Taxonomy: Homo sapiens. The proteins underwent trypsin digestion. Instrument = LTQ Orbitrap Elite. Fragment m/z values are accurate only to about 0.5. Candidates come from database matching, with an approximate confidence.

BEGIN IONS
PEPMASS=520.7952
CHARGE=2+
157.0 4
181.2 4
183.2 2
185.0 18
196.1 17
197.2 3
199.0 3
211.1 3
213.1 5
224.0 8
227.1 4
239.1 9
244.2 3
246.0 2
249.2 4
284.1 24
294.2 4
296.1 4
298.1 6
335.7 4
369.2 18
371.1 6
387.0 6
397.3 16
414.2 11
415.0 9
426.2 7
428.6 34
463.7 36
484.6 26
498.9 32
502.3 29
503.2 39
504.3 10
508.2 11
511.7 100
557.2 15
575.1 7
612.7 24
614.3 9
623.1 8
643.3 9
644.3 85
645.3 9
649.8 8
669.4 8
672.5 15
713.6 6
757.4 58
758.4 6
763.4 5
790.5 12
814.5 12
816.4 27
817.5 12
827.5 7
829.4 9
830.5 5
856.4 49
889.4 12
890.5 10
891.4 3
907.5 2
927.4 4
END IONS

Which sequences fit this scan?
LAVISNFDR(+6.02), probability 0.99

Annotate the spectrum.
511.7 -> prec-H2O²⁺, 644.3 -> y5, 757.4 -> y6, 856.4 -> y7, 428.6 -> y7²⁺, 284.1 -> b3, 185.0 -> b2, 369.2 -> a4, 397.3 -> b4, 557.2 -> y4, 645.3 -> y5 isotope, 426.2 -> y3-NH3, 758.4 -> y6 isotope, 296.1 -> y2, 181.2 -> y1

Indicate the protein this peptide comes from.
Haloacid dehalogenase-like hydrolase domain-containing protein 3 (HDHD3, Q9BSH5), residues 131 to 139.

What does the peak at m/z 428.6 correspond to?
m/z 428.6: y7²⁺, the last 7 residues (VISNFDR), charge 2+.

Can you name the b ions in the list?
b2, b3 and b4.